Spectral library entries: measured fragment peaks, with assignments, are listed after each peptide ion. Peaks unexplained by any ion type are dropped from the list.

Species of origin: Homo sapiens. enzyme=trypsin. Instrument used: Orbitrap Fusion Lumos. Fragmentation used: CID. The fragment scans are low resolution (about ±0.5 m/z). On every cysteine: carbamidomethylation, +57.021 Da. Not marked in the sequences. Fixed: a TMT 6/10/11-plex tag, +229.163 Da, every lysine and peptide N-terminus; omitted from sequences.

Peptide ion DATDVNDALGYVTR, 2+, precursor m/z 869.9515
345.14=15 (b1)
416.24=6 (b2)
517.27=7 (b3)
595.30=7 (y5)
632.29=76 (b4)
633.18=6 (b4 isotope)
708.43=5 (y6)
731.34=11 (b5)
779.42=100 (y7)
780.43=11 (y7 isotope)
845.34=8 (b6)
861.23=31 (precursor-H2O++)
894.43=6 (y8)
960.45=87 (b7)
961.40=8 (b7 isotope)
1008.50=15 (y9)
1031.42=14 (b8)
1107.57=82 (y10)
1108.58=14 (y10 isotope)
1144.54=14 (b9)
1201.51=12 (b10)
1222.56=12 (y11)
1323.61=15 (y12)
1364.64=7 (b11)
1394.63=26 (y13)
1395.64=6 (y13 isotope)
1463.67=7 (b12)
1564.75=4 (b13)
Certainty: firm, 99%

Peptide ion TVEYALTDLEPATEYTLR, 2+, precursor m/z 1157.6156
430.32=9 (b2)
552.30=14 (y4)
559.32=37 (b3)
560.32=11 (b3 isotope)
722.41=26 (b4)
793.41=48 (b5)
794.42=21 (b5 isotope)
906.51=44 (b6)
907.55=22 (b6 isotope)
950.48=100 (y8)
1007.58=17 (b7)
1079.59=23 (y9)
1104.71=11 (b8-H2O)
1122.59=79 (b8)
1123.59=71 (b8 isotope)
1192.62=78 (y10)
1235.69=22 (b9)
1236.71=20 (b9 isotope)
1307.69=26 (y11)
1364.73=76 (b10)
1408.66=33 (y12)
1521.77=23 (y13)
1592.81=18 (y14)
1755.85=16 (y15)
Certainty: firm, 99%